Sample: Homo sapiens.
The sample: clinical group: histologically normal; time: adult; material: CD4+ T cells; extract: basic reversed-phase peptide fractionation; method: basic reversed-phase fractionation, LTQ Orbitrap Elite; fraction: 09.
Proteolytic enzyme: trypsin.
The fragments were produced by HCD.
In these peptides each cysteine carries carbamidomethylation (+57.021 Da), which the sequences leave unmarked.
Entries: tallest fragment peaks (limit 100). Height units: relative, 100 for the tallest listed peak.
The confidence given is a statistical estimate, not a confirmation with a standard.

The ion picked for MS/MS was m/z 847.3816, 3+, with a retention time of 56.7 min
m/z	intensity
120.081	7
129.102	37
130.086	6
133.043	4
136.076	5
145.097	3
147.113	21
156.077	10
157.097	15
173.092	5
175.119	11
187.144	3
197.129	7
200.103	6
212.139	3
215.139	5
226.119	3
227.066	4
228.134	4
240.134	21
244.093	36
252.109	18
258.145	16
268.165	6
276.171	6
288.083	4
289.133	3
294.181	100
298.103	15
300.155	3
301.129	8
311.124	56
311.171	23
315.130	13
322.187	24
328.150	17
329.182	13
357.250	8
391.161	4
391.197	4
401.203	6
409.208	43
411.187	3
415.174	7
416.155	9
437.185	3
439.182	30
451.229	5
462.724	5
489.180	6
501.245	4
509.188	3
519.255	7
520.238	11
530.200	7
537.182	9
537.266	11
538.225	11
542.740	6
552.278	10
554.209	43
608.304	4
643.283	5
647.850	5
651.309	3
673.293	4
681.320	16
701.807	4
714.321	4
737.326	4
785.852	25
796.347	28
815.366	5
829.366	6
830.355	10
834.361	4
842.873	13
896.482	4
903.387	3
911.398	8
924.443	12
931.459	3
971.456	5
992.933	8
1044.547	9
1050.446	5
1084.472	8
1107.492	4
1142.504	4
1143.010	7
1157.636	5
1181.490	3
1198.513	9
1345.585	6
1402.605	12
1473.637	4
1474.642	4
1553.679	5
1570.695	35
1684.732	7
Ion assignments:
175.119  y1 +R
322.187  y2 +F
451.229  y3 +E
226.119  y3(2+)
552.278  y4 +T
681.320  y5 +E
796.347  y6 +D
924.443  y7 +K
462.724  y7(2+)
1084.472  y8 +C
542.740  y8(2+)
1198.513  y9 +N
1345.585  y10 +F
673.293  y10(2+)
1402.605  y11 +G
701.807  y11(2+)
1473.637  y12 +A
737.326  y12(2+)
1570.695  y13 +P
785.852  y13(2+)
1684.732  y14 +N
842.873  y14(2+)
911.398  y15(2+) +H
992.933  y16(2+) +Y
1050.446  y17(2+) +D
1142.504  y19(2+) +AL
1181.490  y9-NH3
1553.679  y13-NH3
834.361  y14-NH3(2+)
300.155  ALD internal
401.203  TALD internal
415.174  YHN internal
416.155  DYH internal
530.200  DYHN internal
120.081  F immonium
133.043  C(cam) immonium
136.076  Y immonium
1143.010  y19(2+) isotope
1474.642  y12 isotope
Interpretation: (ac)-LTALDYHNPAGFNCKDETEFR
Confidence in the match: 0.90
Molecular formula: C111H162N30O37S
Share of listed intensity explained: 31%
Taxon: Homo sapiens
Measured neutral mass: 2539.123 Da
Order not fixed by the main ion series: L1-T2, A3-L4